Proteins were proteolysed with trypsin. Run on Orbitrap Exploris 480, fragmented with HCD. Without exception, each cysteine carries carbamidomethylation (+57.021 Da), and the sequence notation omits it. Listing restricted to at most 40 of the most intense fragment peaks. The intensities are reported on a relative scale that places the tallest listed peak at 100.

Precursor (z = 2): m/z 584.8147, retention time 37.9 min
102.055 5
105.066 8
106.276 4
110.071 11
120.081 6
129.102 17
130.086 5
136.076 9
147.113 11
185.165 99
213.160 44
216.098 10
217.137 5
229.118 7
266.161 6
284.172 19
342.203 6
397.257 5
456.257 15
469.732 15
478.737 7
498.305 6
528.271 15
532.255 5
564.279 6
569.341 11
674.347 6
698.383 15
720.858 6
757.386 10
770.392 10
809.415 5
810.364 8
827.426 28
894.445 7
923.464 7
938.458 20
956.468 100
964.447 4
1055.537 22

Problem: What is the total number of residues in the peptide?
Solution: Residue count: 10.

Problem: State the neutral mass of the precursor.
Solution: 1167.615 Da; that is (m/z − 1.00728) times 2.

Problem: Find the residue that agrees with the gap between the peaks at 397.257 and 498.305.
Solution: It works out to 101.048, which fits threonine (T) (residue mass 101.048).

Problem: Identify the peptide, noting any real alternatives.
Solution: IVEEEATLHK
Estimated probability: 0.99

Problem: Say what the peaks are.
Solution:
y8: 956.468
a2: 185.165
b2: 213.160
y7: 827.426
y9: 1055.537
y8-H2O: 938.458
y2: 284.172
y1-H2O: 129.102
y9 2+: 528.271
y6: 698.383
y8-H2O 2+: 469.732
y1: 147.113
Imm-H: 110.071
y5: 569.341
y8 2+: 478.737
internal VE: 229.118
y4: 498.305
y2-H2O: 266.161
b3: 342.203
y1-NH3: 130.086
Imm-E: 102.055
y3: 397.257
y7-H2O: 809.415

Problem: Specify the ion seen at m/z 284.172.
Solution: That peak, m/z 284.172, is y2: the last 2 residues (HK), charge 1+.

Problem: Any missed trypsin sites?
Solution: No missed cleavages.

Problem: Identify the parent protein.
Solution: Acetylglutamate kinase (argB, A0A6N2X1T2, Bacteroides intestinalis), residues 14 to 23.